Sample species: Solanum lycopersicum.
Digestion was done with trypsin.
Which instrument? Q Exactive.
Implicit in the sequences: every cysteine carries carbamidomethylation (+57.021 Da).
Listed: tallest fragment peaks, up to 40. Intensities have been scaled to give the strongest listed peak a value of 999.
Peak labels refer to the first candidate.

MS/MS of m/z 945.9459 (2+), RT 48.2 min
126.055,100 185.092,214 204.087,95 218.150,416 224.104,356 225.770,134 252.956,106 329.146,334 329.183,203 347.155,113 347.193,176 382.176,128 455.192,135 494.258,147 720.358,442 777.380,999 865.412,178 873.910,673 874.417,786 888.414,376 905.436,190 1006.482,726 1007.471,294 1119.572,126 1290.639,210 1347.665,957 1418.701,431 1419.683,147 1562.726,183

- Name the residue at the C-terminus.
  That is lysine (K).

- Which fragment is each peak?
  185.092 [internal-SP] | 218.150 [y2] | 224.104 [b3-H2O] | 329.146 [b4] | 329.183 [y3-H2O] | 347.193 [y3] | 455.192 [b6-H2O] | 494.258 [y4] | 720.358 [y6] | 777.380 [y7] | 865.412 [y18-NH3^2+] | 873.910 [y18^2+] | 874.417 [y18^2+ isotope] | 888.414 [y8-NH3] | 905.436 [y8] | 1006.482 [y9] | 1119.572 [y10] | 1290.639 [y12] | 1347.665 [y13] | 1418.701 [y14] | 1562.726 [y16]

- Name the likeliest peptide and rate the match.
  GSPSGSAGGNLTQGPEFEAK 99%

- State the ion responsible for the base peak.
  m/z: 777.380 | Ion: y7 | Description: the last 7 residues (GPEFEAK), charge 1+